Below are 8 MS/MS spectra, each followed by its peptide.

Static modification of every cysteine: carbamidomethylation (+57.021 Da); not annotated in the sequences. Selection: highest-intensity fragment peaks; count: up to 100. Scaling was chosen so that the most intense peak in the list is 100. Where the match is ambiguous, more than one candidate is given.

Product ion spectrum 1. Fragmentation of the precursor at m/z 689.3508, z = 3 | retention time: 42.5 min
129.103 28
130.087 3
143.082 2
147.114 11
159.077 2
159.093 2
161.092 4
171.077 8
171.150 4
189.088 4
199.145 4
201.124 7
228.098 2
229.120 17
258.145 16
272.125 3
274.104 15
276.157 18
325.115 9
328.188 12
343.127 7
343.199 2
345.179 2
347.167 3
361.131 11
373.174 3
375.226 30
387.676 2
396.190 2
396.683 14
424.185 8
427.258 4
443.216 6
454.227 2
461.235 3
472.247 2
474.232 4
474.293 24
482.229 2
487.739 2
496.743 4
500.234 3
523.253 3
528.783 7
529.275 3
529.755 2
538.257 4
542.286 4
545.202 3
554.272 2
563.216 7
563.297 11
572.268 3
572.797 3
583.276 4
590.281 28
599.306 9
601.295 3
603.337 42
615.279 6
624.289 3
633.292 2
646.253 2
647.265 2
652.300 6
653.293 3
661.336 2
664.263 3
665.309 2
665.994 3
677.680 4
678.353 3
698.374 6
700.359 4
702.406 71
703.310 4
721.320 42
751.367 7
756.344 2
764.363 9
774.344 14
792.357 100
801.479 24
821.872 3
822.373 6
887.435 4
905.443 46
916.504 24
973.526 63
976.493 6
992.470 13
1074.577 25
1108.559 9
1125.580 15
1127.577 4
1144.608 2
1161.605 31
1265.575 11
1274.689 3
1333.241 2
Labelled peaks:
m/z 147.114: y1
m/z 276.157: y2
m/z 375.226: y3
m/z 474.293: y4
m/z 603.337: y5
m/z 702.406: y6
m/z 801.479: y7
m/z 916.504: y8
m/z 973.526: y9
m/z 1074.577: y10
m/z 1161.605: y11
m/z 1274.689: y12
m/z 159.093: b3²⁺
m/z 461.235: b5
m/z 590.281: b6
m/z 721.320: b7
m/z 792.357: b8
m/z 396.683: b8²⁺
m/z 905.443: b9
m/z 992.470: b10
m/z 496.743: b10²⁺
m/z 1265.575: b13
m/z 633.292: b13²⁺
m/z 129.103: y1-H2O
m/z 130.087: y1-NH3
m/z 258.145: y2-H2O
m/z 528.783: y10-H2O²⁺
m/z 529.275: y10-NH3²⁺
m/z 572.797: y11-NH3²⁺
m/z 572.268: b6-H2O
m/z 703.310: b7-H2O
m/z 774.344: b8-H2O
m/z 387.676: b8-H2O²⁺
m/z 887.435: b9-H2O
m/z 487.739: b10-H2O²⁺
m/z 538.257: b11-H2O²⁺
m/z 624.289: b13-H2O²⁺
m/z 764.363: a8
m/z 159.077: int. TG
m/z 161.092: int. TS-CO
m/z 171.077: int. TS-H2O
m/z 171.150: int. VV-CO
m/z 189.088: int. TS
m/z 199.145: int. VV
m/z 201.124: int. LS
m/z 229.120: int. VE
m/z 272.125: int. GDV
m/z 274.104: int. GSE
m/z 328.188: int. VVE
m/z 373.174: int. TGDV
m/z 427.258: int. VVEV
m/z 443.216: int. DVVE
What it could be: {"KTSGSEMALSTGDVVEVVEK": "high"}
Formula: C86H148N22O34S | Precursor error: +2.7 ppm | Stretches of unproven order: K1-S3, G4-S5

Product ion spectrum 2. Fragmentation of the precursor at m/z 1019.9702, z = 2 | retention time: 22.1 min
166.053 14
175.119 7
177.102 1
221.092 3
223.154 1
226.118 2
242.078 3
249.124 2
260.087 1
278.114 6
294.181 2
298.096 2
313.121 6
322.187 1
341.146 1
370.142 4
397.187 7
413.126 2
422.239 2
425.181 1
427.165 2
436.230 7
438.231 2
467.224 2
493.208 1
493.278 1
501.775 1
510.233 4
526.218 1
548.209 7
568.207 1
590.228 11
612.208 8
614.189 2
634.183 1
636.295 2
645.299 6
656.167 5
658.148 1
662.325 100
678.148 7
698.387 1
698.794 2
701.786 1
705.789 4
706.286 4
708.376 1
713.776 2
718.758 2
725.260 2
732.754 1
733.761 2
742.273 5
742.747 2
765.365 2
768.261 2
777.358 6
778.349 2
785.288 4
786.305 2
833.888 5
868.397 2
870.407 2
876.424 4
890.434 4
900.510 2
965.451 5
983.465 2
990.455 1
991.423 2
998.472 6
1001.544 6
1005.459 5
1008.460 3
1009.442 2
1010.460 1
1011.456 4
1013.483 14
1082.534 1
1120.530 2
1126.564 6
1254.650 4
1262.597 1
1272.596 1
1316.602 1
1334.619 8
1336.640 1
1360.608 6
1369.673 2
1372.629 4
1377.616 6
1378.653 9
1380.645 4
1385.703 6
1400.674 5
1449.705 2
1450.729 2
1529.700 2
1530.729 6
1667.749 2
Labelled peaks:
m/z 175.119: y1
m/z 322.187: y2
m/z 436.230: y3
m/z 662.325: y5
m/z 777.358: y6
m/z 876.424: y7
m/z 1013.483: y8
m/z 1126.564: y9
m/z 1254.650: y10
m/z 1369.673: y11
m/z 1529.700: y12
m/z 765.365: y12²⁺
m/z 833.888: y13²⁺
m/z 890.434: y14²⁺
m/z 260.087: b2
m/z 510.233: b4
m/z 785.288: b6
m/z 1262.597: b10
m/z 1377.616: b11
m/z 645.299: y5-NH3
m/z 242.078: b2-H2O
m/z 1008.460: b8-H2O
m/z 1009.442: b8-NH3
m/z 1360.608: b11-NH3
m/z 1011.456: parent-NH3²⁺
m/z 298.096: int. HC
m/z 341.146: int. PEN
m/z 413.126: int. HCD
What it could be: {"[+43.0058]-SELHCDKLHVDPENFR": "high"}
Formula: C86H131N27O29S | Precursor error: -3.3 ppm | Stretches of unproven order: S1-E2, P12-E13

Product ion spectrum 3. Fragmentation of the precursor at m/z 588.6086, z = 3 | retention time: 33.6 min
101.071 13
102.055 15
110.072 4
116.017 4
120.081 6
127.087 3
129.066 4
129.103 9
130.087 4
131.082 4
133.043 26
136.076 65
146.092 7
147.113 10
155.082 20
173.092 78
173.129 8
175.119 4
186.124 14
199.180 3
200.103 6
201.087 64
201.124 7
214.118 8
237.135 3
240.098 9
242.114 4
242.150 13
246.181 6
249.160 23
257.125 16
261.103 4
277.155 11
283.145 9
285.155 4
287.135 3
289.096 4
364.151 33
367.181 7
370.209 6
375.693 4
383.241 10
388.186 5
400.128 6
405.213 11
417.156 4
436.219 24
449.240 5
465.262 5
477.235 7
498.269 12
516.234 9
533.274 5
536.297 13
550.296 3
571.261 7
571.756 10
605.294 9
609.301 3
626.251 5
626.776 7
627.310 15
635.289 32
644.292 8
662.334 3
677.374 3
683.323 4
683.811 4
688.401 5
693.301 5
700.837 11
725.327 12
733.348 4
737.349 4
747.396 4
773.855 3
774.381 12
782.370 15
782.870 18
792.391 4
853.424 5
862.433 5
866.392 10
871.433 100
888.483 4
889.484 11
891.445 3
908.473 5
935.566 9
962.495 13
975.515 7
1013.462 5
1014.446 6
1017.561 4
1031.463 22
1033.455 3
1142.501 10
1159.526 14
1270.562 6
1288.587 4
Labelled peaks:
m/z 147.113: y1
m/z 246.181: y2
m/z 383.241: y3
m/z 498.269: y4
m/z 627.310: y5
m/z 774.381: y6
m/z 871.433: y7
m/z 436.219: y7²⁺
m/z 1031.463: y8
m/z 516.234: y8²⁺
m/z 1159.526: y9
m/z 644.292: y10²⁺
m/z 700.837: y11²⁺
m/z 782.370: y12²⁺
m/z 201.087: b2
m/z 364.151: b3
m/z 477.235: b4
m/z 605.294: b5
m/z 733.348: b6
m/z 129.103: y1-H2O
m/z 130.087: y1-NH3
m/z 609.301: y5-H2O
m/z 853.424: y7-H2O
m/z 1013.462: y8-H2O
m/z 1014.446: y8-NH3
m/z 1142.501: y9-NH3
m/z 571.261: y9-H2O²⁺
m/z 571.756: y9-NH3²⁺
m/z 1270.562: y10-NH3
m/z 635.289: y10-H2O²⁺
m/z 773.855: y12-NH3²⁺
m/z 173.092: a2
m/z 449.240: a4
m/z 237.135: int. HV
m/z 242.150: int. LQ
m/z 249.160: int. YL-CO
m/z 257.125: int. QQ
m/z 261.103: int. QC-CO
m/z 277.155: int. YL
m/z 289.096: int. QC
m/z 370.209: int. LQQ
m/z 405.213: int. YLQ
m/z 417.156: int. QQC
m/z 533.274: int. YLQQ
m/z 725.327: int. PFEDHV
m/z 101.071: imm Q
m/z 102.055: imm E
m/z 110.072: imm H
m/z 120.081: imm F
m/z 133.043: imm C(cam)
m/z 136.076: imm Y
m/z 782.870: y12²⁺ isotope
What it could be: {"AQ[+0.9840]YLQQCPFEDHVK": "high"}
Formula: C78H114N20O25S | Precursor error: +3.1 ppm | Stretches of unproven order: A1-Q2

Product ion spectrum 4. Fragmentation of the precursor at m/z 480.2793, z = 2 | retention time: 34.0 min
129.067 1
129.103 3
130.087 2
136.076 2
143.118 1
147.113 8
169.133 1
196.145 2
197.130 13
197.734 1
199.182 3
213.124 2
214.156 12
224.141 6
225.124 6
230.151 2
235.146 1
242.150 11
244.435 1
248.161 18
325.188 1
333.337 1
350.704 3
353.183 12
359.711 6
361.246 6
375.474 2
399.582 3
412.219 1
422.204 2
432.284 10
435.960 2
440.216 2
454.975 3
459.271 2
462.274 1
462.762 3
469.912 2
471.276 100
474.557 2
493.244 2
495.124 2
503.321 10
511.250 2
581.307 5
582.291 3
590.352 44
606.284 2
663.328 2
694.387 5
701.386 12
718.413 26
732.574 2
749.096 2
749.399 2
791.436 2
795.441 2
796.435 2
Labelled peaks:
m/z 147.113: y1
m/z 248.161: y2
m/z 361.246: y3
m/z 432.284: y4
m/z 503.321: y5
m/z 590.352: y6
m/z 718.413: y7
m/z 359.711: y7²⁺
m/z 242.150: b2
m/z 129.103: y1-H2O
m/z 130.087: y1-NH3
m/z 230.151: y2-H2O
m/z 701.386: y7-NH3
m/z 350.704: y7-H2O²⁺
m/z 224.141: b2-H2O
m/z 225.124: b2-NH3
m/z 353.183: b3-NH3
m/z 440.216: b4-NH3
m/z 511.250: b5-NH3
m/z 581.307: b6-H2O
m/z 582.291: b6-NH3
m/z 694.387: b7-H2O
m/z 795.441: b8-H2O
m/z 214.156: a2
m/z 471.276: parent-H2O²⁺
What it could be: {"QLQSAAITK": "high"}
Formula: C41H74N12O14 | Precursor error: -0.7 ppm | Stretches of unproven order: Q1-L2

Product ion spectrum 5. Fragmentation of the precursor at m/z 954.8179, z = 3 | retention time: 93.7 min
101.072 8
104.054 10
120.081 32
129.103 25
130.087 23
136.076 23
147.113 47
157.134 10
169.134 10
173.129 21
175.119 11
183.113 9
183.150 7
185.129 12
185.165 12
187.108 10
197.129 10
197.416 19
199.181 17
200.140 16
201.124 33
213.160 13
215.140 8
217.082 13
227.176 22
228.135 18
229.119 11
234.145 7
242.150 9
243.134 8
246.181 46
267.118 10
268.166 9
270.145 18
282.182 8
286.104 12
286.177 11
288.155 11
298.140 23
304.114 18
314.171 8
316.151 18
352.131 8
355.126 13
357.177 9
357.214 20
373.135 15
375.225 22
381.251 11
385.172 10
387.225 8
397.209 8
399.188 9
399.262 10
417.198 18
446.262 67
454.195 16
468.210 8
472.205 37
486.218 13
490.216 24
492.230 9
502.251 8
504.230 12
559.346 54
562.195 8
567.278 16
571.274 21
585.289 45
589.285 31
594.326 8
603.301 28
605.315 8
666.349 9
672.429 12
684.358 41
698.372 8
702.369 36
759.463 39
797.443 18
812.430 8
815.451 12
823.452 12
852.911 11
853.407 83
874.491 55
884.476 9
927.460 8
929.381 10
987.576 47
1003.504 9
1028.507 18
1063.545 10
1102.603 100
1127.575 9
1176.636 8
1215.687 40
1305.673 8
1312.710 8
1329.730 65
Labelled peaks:
m/z 147.113: y1
m/z 246.181: y2
m/z 375.225: y3
m/z 446.262: y4
m/z 559.346: y5
m/z 672.429: y6
m/z 759.463: y7
m/z 874.491: y8
m/z 987.576: y9
m/z 1102.603: y10
m/z 1215.687: y11
m/z 1329.730: y12
m/z 201.124: b2
m/z 316.151: b3
m/z 417.198: b4
m/z 504.230: b5
m/z 603.301: b6
m/z 702.369: b7
m/z 815.451: b8
m/z 129.103: y1-H2O
m/z 130.087: y1-NH3
m/z 357.214: y3-H2O
m/z 1312.710: y12-NH3
m/z 183.113: b2-H2O
m/z 298.140: b3-H2O
m/z 399.188: b4-H2O
m/z 486.218: b5-H2O
m/z 585.289: b6-H2O
m/z 684.358: b7-H2O
m/z 797.443: b8-H2O
m/z 884.476: b9-H2O
m/z 173.129: a2
m/z 288.155: a3
m/z 157.134: int. IA-CO
m/z 185.129: int. IA
m/z 185.165: int. VL-CO
m/z 187.108: int. SV
m/z 199.181: int. II-CO
m/z 200.140: int. NL-CO
m/z 213.160: int. VL
m/z 217.082: int. DT
m/z 227.176: int. II
m/z 228.135: int. NL
m/z 229.119: int. LD
m/z 268.166: int. SVV-H2O
m/z 286.104: int. SDT-H2O
m/z 286.177: int. SVV
m/z 304.114: int. SDT
m/z 314.171: int. IAE
m/z 387.225: int. TSVV
m/z 399.262: int. SVVL
m/z 104.054: imm M
What it could be: {"ISDTSVVLSMDNNR[+0.9840]NLDLDSIIAEVK": "fairly high"}
Formula: C120H204N32O46S | Precursor error: -0.3 ppm | Stretches of unproven order: I1-S2, S9-R14

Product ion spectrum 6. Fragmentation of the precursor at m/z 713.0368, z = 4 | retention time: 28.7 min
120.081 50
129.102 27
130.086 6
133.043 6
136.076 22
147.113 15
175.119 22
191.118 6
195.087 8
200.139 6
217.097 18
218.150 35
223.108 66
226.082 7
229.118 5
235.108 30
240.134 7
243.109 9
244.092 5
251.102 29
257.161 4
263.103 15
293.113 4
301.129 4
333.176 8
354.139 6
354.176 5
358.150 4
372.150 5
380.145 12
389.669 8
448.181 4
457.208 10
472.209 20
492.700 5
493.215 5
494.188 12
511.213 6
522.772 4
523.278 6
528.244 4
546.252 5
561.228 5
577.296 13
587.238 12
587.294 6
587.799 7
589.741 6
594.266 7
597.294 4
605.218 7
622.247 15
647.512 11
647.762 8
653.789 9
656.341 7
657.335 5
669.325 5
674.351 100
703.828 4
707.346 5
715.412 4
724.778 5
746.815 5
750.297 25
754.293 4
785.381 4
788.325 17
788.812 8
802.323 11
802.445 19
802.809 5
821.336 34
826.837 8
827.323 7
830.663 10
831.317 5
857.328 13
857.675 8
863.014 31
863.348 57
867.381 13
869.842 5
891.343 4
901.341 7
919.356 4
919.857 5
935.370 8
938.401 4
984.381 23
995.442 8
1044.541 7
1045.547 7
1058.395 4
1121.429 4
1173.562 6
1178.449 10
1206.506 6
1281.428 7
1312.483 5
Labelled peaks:
m/z 175.119: y1
m/z 472.209: y3
m/z 587.238: y4
m/z 750.297: y5
m/z 821.336: y6
m/z 984.381: y7
m/z 492.700: y7²⁺
m/z 561.228: y8²⁺
m/z 589.741: y9²⁺
m/z 653.789: y10²⁺
m/z 746.815: y12²⁺
m/z 826.837: y13²⁺
m/z 891.343: y14²⁺
m/z 754.293: y17³⁺
m/z 830.663: y19³⁺
m/z 863.014: y20³⁺
m/z 647.512: y20⁴⁺
m/z 901.341: y21³⁺
m/z 263.103: b2
m/z 827.323: b13-H2O²⁺
m/z 235.108: a2
m/z 358.150: int. GHY
m/z 120.081: imm F
m/z 133.043: imm C(cam)
m/z 136.076: imm Y
m/z 647.762: y20⁴⁺ isotope
m/z 863.348: y20³⁺ isotope
What it could be: {"FDPNDRCYECGEKGHYAYDCHR": "high"}
Formula: C119H165N37O40S3 | Precursor error: +0.1 ppm | Stretches of unproven order: N4-D5, R6-Y8, G11-E12, C20-H21

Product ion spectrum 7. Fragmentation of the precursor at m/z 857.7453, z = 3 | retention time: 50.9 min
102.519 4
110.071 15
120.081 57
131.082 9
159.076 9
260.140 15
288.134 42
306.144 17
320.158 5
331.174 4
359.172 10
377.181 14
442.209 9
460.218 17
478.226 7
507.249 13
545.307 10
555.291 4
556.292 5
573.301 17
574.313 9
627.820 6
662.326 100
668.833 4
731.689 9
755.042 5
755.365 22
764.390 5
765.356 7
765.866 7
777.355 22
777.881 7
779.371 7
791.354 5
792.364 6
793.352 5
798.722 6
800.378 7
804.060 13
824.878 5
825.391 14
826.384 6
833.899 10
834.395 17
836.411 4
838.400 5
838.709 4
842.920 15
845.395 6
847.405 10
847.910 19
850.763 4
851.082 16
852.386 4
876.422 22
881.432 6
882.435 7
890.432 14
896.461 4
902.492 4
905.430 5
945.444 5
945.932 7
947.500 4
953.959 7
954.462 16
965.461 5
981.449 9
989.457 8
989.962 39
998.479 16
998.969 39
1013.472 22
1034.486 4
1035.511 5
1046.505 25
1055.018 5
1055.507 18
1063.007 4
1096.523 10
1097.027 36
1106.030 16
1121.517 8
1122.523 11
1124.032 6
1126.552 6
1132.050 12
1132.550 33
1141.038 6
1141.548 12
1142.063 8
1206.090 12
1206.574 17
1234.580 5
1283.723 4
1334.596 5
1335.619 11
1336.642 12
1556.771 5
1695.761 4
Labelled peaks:
m/z 662.326: y5
m/z 777.355: y6
m/z 876.422: y7
m/z 1013.472: y8
m/z 507.249: y8²⁺
m/z 1126.552: y9
m/z 765.356: y12²⁺
m/z 833.899: y13²⁺
m/z 890.432: y14²⁺
m/z 998.479: y16²⁺
m/z 1055.018: y17²⁺
m/z 1141.038: y19²⁺
m/z 792.364: b7
m/z 824.878: y13-H2O²⁺
m/z 825.391: y13-NH3²⁺
m/z 881.432: y14-H2O²⁺
m/z 945.932: y15-H2O²⁺
m/z 989.457: y16-H2O²⁺
m/z 989.962: y16-NH3²⁺
m/z 1046.505: y17-NH3²⁺
m/z 1096.523: y18-H2O²⁺
m/z 1097.027: y18-NH3²⁺
m/z 1132.050: y19-H2O²⁺
m/z 1132.550: y19-NH3²⁺
m/z 1206.090: y20-NH3²⁺
m/z 320.158: int. FAT
m/z 110.071: imm H
m/z 120.081: imm F
m/z 834.395: y13²⁺ isotope
m/z 1141.548: y19²⁺ isotope
What it could be: {"[+42.0106]-TFATLSELHCDKLHVDPENFR": "high"}
Formula: C113H171N31O36S | Precursor error: -3.2 ppm | Stretches of unproven order: T1-F2, A3-T4, S6-E7, C10-K12, P17-R21

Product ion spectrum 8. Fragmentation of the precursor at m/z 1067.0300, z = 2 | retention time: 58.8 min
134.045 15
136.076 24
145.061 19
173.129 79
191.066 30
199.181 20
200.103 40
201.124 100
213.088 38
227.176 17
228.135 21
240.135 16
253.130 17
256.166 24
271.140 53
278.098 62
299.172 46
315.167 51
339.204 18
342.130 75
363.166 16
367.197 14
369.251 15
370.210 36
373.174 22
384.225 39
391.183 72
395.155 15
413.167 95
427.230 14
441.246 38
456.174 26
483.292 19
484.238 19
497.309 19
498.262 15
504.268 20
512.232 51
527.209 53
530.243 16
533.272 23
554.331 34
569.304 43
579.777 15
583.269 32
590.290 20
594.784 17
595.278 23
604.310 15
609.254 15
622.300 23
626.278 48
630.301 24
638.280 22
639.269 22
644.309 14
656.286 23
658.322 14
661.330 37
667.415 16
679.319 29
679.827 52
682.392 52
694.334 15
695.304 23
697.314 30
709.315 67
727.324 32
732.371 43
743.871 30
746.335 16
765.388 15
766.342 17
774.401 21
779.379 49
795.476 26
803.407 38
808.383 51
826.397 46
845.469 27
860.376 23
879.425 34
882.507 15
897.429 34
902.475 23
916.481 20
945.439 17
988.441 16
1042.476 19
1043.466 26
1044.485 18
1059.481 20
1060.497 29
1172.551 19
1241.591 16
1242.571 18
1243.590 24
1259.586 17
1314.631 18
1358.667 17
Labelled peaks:
m/z 134.045: y1
m/z 191.066: y2
m/z 278.098: y3
m/z 391.183: y4
m/z 504.268: y5
m/z 774.401: y8
m/z 201.124: b2
m/z 315.167: b3
m/z 656.286: b6
m/z 727.324: b7
m/z 826.397: b8
m/z 897.429: b9
m/z 1060.497: b10
m/z 1259.586: b13
m/z 1358.667: b14
m/z 373.174: y4-H2O
m/z 638.280: b6-H2O
m/z 639.269: b6-NH3
m/z 709.315: b7-H2O
m/z 808.383: b8-H2O
m/z 879.425: b9-H2O
m/z 1042.476: b10-H2O
m/z 1043.466: b10-NH3
m/z 1241.591: b13-H2O
m/z 1242.571: b13-NH3
m/z 173.129: a2
m/z 200.103: int. GAA
m/z 256.166: int. AAI
m/z 271.140: int. QAA
m/z 299.172: int. AVQ
m/z 342.130: int. PDE
m/z 363.166: int. AYGA
m/z 369.251: int. AAIL
m/z 370.210: int. AAVQ
m/z 384.225: int. QAAI
m/z 413.167: int. PDEA
m/z 456.174: int. NPDE
m/z 583.269: int. PDEAVA
m/z 136.076: imm Y
What it could be: {"SINPDEAVAYGAAVQAAILSGD as its M+1 isotope": "fairly high"}
Formula: C92H146N24O34 | Stretches of unproven order: S1-I2, P4-E6, G11-A13, Q15-A17

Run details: Organism of origin: Homo sapiens. The method of fragmentation was HCD.